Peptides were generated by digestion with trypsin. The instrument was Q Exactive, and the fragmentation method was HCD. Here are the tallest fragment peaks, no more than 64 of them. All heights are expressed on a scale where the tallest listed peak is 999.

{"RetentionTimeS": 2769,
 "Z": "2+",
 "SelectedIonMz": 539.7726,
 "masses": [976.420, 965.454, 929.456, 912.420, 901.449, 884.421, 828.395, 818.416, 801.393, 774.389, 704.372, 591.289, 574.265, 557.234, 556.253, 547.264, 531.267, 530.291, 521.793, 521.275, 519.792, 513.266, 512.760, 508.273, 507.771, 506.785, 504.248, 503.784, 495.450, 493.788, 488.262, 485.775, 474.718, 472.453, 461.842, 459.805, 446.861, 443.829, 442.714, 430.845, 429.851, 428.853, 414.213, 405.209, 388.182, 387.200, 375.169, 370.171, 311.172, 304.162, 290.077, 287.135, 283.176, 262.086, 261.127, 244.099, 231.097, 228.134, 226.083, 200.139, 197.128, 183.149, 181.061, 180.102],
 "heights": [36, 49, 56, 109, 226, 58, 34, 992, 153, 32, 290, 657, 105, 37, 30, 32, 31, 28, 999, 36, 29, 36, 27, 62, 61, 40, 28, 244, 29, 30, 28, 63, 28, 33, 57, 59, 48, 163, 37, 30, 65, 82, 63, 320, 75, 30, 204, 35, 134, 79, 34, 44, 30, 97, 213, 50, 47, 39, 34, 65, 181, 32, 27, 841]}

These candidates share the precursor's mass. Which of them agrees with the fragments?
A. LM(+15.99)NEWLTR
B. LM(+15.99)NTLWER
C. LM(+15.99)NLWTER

The answer is LM(+15.99)NLWTER, option C.

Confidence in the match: 99%
Assigned peaks: 197.128 (b(2)-CH4SO), 200.139 (int NL-CO), 228.134 (int NL), 231.097 (int TE), 261.127 (b(2)), 262.086 (int M(+15.99)N), 287.135 (y(2)-NH3), 304.162 (y(2)), 311.172 (b(3)-CH4SO), 375.169 (b(3)), 387.200 (y(3)-H2O), 388.182 (y(3)-NH3), 405.209 (y(3)), 414.213 (int NLW), 474.718 (y(7)-NH3++), 507.771 (prec-CH4SO++), 508.273 (prec-CH4SO++ iso1), 574.265 (y(4)-NH3), 591.289 (y(4)), 704.372 (y(5)), 801.393 (y(6)-NH3), 818.416 (y(6)), 901.449 (y(7)-CH4SO), 965.454 (y(7))